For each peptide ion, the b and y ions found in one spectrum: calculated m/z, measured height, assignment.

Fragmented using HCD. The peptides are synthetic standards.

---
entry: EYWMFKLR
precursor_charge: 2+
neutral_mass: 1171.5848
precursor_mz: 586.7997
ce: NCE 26
peak_list:
  175.119: 19  # y1
  288.203: 20  # y2
  293.113: 30  # b2
  347.707: 7  # y5++
  416.298: 32  # y3
  440.747: 100  # y6++
  479.193: 23  # b3
  522.278: 37  # y7++
  563.366: 92  # y4
  610.233: 5  # b4
  694.407: 100  # y5
  757.301: 3  # b5
  880.486: 100  # y6
  998.480: 3  # b7
  1043.550: 3  # y7

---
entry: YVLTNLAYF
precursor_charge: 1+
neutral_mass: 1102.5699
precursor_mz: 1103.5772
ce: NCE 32
peak_list:
  166.086: 7  # y1
  263.139: 100  # b2
  329.150: 9  # y2
  376.223: 31  # b3
  477.271: 19  # b4
  591.314: 19  # b5
  627.314: 8  # y5
  704.398: 28  # b6
  775.435: 12  # b7

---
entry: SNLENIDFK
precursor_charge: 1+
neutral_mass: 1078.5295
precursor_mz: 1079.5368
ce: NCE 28
peak_list:
  147.113: 13  # y1
  202.082: 42  # b2
  294.181: 51  # y2
  315.166: 61  # b3
  409.208: 100  # y3
  444.209: 57  # b4
  522.292: 58  # y4
  558.252: 83  # b5
  636.335: 77  # y5
  671.336: 83  # b6
  765.378: 35  # y6
  786.363: 67  # b7
  878.462: 32  # y7
  933.431: 20  # b8

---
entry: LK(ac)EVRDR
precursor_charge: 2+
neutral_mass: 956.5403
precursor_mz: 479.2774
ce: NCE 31
peak_list:
  175.119: 100  # y1
  273.161: 40  # y4++
  284.197: 54  # b2
  290.146: 12  # y2
  337.683: 3  # y5++
  413.239: 18  # b3
  422.735: 31  # y6++
  545.315: 8  # y4
  668.409: 8  # b5
  674.358: 13  # y5
  783.436: 80  # b6

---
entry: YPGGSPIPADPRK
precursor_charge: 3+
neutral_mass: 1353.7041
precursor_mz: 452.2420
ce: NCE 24
peak_list:
  147.113: 2  # y1
  200.637: 4  # y3++
  261.123: 5  # b2
  342.195: 92  # y6++
  400.267: 67  # y3
  447.264: 3  # y8++
  462.198: 29  # b5
  490.780: 1  # y9++
  515.294: 5  # y4
  547.801: 23  # y11++
  559.251: 26  # b6
  586.331: 9  # y5
  596.328: 23  # y12++
  672.335: 30  # b7
  683.383: 100  # y6
  893.520: 2  # y8